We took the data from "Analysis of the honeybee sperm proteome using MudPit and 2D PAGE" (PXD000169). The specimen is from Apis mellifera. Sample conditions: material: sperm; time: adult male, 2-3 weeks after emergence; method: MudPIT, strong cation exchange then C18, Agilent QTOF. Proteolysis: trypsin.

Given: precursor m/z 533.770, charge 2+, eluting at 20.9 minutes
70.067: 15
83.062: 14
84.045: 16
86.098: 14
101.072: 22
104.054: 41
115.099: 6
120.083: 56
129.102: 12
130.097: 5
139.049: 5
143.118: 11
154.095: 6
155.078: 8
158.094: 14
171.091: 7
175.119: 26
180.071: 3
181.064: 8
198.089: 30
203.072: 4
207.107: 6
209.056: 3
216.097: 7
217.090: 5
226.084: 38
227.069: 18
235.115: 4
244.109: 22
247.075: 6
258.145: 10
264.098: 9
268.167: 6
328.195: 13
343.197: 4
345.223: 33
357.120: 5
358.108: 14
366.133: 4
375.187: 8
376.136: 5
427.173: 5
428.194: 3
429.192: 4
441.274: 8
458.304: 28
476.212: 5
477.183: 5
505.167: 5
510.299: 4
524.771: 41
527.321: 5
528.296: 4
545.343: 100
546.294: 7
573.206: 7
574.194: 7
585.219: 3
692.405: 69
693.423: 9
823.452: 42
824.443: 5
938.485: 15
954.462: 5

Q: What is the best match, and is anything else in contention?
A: QDMFSLGIR
How sure: near certain, 99%

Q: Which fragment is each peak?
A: 175.119 (y1), 345.223 (y3), 458.304 (y4), 545.343 (y5), 692.405 (y6), 823.452 (y7), 938.485 (y8), 158.094 (y1-NH3), 328.195 (y3-NH3), 441.274 (y4-NH3), 527.321 (y5-H2O), 528.296 (y5-NH3), 226.084 (b2-H2O), 227.069 (b2-NH3), 357.120 (b3-H2O), 358.108 (b3-NH3), 505.167 (b4-NH3), 101.072 (a1), 216.097 (a2), 524.771 (parent-H2O(2+)), 247.075 (internal-DM), 258.145 (internal-SLG), 84.045 (immonium Q-NH3), 86.098 (immonium L/I), 104.054 (immonium M), 120.083 (immonium F), 824.443 (y7 iso1)

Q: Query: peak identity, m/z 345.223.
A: The annotation at m/z 345.223 is y3, which stands for the last 3 residues (GIR), charge 1+.

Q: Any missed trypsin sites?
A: No.